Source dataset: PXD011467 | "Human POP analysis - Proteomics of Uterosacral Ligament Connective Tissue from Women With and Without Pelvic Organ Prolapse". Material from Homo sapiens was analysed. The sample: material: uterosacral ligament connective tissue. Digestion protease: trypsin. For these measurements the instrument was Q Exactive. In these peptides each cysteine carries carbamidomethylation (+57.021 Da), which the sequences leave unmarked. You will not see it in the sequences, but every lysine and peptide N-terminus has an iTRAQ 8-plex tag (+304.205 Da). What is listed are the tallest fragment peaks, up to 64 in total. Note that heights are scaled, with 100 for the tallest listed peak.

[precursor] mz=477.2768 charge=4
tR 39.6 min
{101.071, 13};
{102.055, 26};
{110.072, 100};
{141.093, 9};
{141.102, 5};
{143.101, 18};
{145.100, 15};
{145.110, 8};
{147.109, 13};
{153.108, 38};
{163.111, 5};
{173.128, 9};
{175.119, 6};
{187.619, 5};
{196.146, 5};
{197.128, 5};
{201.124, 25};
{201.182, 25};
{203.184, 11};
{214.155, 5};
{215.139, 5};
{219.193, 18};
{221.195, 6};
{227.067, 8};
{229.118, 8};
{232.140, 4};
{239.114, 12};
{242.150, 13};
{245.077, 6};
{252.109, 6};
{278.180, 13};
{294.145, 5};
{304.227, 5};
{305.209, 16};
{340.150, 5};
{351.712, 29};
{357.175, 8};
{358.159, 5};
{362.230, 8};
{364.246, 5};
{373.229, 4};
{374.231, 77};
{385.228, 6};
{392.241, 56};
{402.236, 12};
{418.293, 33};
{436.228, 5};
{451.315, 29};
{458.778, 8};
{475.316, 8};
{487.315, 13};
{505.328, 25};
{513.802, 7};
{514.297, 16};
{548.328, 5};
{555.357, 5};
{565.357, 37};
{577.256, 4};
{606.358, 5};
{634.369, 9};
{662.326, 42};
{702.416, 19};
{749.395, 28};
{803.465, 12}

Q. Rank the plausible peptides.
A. SLEDLQLTHNK - 99%

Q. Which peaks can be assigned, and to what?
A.
- 101.071: Imm-Q
- 102.055: Imm-E
- 110.072: Imm-H
- 197.128: int(LT-H2O)
- 201.124: int(DL-CO)
- 214.155: int(LQ-CO)
- 215.139: int(LT)
- 227.067: int(ED-H2O)
- 229.118: int(DL)
- 239.114: int(TH)
- 242.150: int(LQ)
- 245.077: int(ED)
- 252.109: int(HN)
- 305.209: whole tag
- 340.150: int(LED-H2O)
- 351.712: y3++
- 357.175: int(DLQ)
- 358.159: int(LED)
- 364.246: a1+
- 392.241: b1+
- 402.236: y4++
- 451.315: y1+
- 458.778: y5++
- 487.315: b2-H2O+
- 505.328: b2+
- 513.802: y6-H2O++
- 514.297: y6-NH3++
- 548.328: y2-NH3+
- 565.357: y2+
- 634.369: b3+
- 702.416: y3+
- 749.395: b4+
- 803.465: y4+

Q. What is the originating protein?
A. Lumican (LUM, P51884), residues 138 to 148.

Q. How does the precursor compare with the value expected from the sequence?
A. The calculated m/z equals 477.2768; accordingly, the error equals 0.0 ppm.

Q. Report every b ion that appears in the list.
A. b1, b2, b3 and b4.

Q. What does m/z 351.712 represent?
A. What appears at m/z 351.712 is y3++, namely the last 3 residues (HNK), charge 2+.